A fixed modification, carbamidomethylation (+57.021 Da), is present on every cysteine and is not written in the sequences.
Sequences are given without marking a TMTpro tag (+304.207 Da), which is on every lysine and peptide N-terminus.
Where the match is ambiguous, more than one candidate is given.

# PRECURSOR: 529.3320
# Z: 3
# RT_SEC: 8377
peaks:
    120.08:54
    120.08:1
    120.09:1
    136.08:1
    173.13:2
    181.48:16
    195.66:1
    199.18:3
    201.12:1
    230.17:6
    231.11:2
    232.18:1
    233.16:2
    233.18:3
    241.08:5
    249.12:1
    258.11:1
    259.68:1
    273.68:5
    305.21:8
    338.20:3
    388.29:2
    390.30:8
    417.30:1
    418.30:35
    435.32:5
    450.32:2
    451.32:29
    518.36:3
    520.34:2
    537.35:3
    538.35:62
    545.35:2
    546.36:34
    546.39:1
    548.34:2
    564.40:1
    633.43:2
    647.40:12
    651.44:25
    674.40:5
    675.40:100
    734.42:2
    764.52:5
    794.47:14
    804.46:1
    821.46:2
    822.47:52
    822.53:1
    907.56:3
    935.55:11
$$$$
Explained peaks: 451.32 [y1], 538.35 [y2], 651.44 [y3], 764.52 [y4], 418.30 [b1], 546.36 [b2], 675.40 [b3], 822.47 [b4], 935.55 [b5], 520.34 [y2-H2O], 633.43 [y3-H2O], 804.46 [b4-H2O], 390.30 [a1], 518.36 [a2], 647.40 [a3], 794.47 [a4], 907.56 [a5], 173.13 [internal LS-CO], 201.12 [internal LS], 258.11 [internal QE], 120.08 [immonium F], 305.21 [cleaved tag]
Call: LQEFLLSK [99%]
Molecular formula: C62[13C]14H126N12[15N]4O19; Calculated monoisotopic mass: 1584.9736 Da; Error: +0.3 ppm; Intensity explained: 85%; Bond coverage: 7 of 7; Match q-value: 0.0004; Neutral mass: 1584.974 Da

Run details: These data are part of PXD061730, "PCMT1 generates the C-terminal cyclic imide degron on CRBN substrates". Species in the dataset: Homo sapiens and Mus musculus. Sample details: run type: fraction series; material: hippocampus; tmt channels: wild type and Crbn knockout mice (4 each); fraction: 7. enzyme=trypsin. The fragmentation method was HCD, and the measurements were made on Orbitrap Eclipse.